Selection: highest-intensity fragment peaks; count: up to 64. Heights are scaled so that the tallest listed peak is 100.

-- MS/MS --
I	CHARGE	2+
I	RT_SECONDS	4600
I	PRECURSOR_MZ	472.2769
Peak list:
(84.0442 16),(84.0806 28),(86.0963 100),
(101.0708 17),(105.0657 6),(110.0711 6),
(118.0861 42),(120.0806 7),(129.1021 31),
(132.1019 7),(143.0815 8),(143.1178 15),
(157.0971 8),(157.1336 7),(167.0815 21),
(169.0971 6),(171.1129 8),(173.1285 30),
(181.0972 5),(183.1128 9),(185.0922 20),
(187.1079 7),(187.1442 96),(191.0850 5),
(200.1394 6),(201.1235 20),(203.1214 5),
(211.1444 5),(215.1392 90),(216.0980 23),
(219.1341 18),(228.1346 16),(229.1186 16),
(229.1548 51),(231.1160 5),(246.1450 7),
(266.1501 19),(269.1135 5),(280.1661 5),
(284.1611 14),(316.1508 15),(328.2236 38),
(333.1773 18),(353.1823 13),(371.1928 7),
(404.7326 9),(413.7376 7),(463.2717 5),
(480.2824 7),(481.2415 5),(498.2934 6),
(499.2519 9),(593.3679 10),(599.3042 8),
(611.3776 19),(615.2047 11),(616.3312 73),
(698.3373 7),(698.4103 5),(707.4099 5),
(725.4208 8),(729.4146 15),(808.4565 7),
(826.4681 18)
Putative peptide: TLIPSVSQV (confident)
PTMs: none
Chemical formula: C42H74N10O14
Explained intensity: 68%
Bond coverage: 5 of 8
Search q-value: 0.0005
Protein match: Zinc finger protein 40 (HIVEP1, P15822)
Residues: 2553-2561
Peak labels:
86.0963  Imm-L/I
187.1442  a_2
215.1392  b_2
616.3312  y_6
118.0861  y_1
328.2236  b_3
216.0980  int SQ
167.0815  int PS-18
185.0922  int PS
266.1501  int PSV-18
611.3776  b_6
826.4681  b_8
333.1773  y_3
101.0708  Imm-Q
229.1186  y_2-17
84.0442  Imm-Q-17
228.1346  y_2-18
316.1508  y_3-17
729.4146  y_7
284.1611  int PSV
593.3679  b_6-18
499.2519  int PSVSQ
599.3042  y_6-17
157.0971  int PS-28
246.1450  y_2
371.1928  int PSVS
187.1079  int SV
808.4565  b_8-18
169.0971  int SV-18
211.1444  int IP
463.2717  precursor-18^2+
698.4103  b_7

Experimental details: Organism of origin: Homo sapiens. Conditions of this sample: run type: fraction series; strain: SK-N-MC expressing HLA-A*02:01; material: cells; health: Ewing sarcoma; treatment: interferon gamma; dose: 100 IU/mL; time: 24 h; extract: HLA class I peptides (bb7.2 immunoprecipitation); fraction: 10. Undigested sample; no protease applied. Instrument and fragmentation method: Orbitrap Fusion, HCD.